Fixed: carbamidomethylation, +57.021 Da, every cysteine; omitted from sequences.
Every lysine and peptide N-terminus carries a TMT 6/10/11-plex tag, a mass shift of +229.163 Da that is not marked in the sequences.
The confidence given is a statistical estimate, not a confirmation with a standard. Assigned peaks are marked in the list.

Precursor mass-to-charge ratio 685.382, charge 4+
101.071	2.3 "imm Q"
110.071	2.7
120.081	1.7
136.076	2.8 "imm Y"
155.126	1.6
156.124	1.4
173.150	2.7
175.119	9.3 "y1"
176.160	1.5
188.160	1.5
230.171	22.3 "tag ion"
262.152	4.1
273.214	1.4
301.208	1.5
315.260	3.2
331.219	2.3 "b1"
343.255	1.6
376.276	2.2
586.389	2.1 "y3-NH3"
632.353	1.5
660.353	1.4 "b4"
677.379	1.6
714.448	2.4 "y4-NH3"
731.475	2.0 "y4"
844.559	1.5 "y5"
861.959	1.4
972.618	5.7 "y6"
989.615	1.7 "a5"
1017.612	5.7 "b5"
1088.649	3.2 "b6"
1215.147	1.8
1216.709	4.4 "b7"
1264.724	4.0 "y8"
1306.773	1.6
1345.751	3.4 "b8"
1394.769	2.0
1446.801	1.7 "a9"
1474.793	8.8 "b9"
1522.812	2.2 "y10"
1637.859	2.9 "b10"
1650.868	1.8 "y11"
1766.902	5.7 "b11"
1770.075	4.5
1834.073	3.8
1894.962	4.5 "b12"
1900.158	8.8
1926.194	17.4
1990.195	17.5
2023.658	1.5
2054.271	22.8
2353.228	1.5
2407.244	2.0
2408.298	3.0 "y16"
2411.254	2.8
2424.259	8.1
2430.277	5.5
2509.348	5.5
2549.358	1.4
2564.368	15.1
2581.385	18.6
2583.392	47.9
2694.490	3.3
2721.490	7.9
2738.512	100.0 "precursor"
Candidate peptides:
#1 TSNQKAQEEYEQIQAKR	confident
Formula: C109[13C]12H199N30[15N]3O38; Theoretical neutral mass: 2737.4967 Da; Intensity explained: 47%; Backbone bonds with an ion: 12 of 16; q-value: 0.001; Protein: Thyroid transcription factor 1-associated protein 26 (CCDC59, Q9P031); Taxon: Homo sapiens; Neutral mass: 2737.499 Da; Order taken from the database: S2-Q4, Q14-K16

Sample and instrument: The sample was sourced from Homo sapiens. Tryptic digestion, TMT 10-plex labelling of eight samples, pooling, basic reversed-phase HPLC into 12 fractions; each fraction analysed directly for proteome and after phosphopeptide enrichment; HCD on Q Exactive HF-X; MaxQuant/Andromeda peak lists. Sample conditions: strain: iPSC line with NKX2-1 GFP and SFTPC tdTomato reporters; material: iPSC-derived alveolar epithelial type 2 cells; genotype: doxycycline-inducible KRAS G12D in AAVS1; extract: whole proteome; tmt mix: doxycycline vs vehicle. The digest was prepared with trypsin. Instrument used: Q Exactive HF-X. The peak lists were processed by MaxQuant, which moves fragments of known charge to their 1+ m/z.